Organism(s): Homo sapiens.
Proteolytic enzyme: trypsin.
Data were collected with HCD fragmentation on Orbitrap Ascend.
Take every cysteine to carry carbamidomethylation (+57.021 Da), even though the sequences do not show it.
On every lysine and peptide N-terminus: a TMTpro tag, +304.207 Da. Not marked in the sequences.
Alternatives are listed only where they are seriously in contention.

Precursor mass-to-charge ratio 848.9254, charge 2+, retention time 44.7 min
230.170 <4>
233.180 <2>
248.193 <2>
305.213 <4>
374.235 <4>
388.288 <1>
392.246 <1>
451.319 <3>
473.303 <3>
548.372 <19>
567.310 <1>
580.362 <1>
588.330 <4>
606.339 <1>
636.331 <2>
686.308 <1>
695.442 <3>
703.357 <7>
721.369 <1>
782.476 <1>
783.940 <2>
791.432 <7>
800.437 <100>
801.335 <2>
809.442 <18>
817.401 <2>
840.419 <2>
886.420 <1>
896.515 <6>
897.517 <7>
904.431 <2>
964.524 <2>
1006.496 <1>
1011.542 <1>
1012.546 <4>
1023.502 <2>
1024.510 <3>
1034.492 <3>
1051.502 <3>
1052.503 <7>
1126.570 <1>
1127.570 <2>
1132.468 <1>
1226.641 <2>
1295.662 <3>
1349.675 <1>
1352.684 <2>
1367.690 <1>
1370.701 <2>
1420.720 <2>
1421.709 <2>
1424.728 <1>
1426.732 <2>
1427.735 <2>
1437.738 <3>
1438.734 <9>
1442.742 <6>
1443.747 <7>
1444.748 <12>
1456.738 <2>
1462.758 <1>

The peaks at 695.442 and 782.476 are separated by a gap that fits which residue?
The gap amounts to 87.034; the matching residue is serine (S) at residue mass 87.032.

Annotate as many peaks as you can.
y1 at 451.319, y2 at 548.372, y3 at 695.442, y4 at 782.476, y6 at 896.515, y7 at 1011.542, y8 at 1126.570, b3 at 686.308, b4 at 801.335, b2-H3PO4 at 473.303, b3-H3PO4 at 588.330, b4-H3PO4 at 703.357, b6-H3PO4 at 817.401, b7-H3PO4 at 904.431, b8-H3PO4 at 1051.502, precursor-NH3++ at 840.419, tag ion at 305.213, y6 iso1 at 897.517

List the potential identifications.
S[+79.9663]VDDGGSFPK
P(correct): 0.99
Not ruled out: none in contention

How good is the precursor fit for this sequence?
The computed m/z is 848.9256; the error is therefore -0.2 ppm.

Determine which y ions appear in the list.
y1, y2, y3, y4, y6, y7 and y8.

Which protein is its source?
Muscarinic acetylcholine receptor M3 (CHRM3, P20309), residues 413 to 422.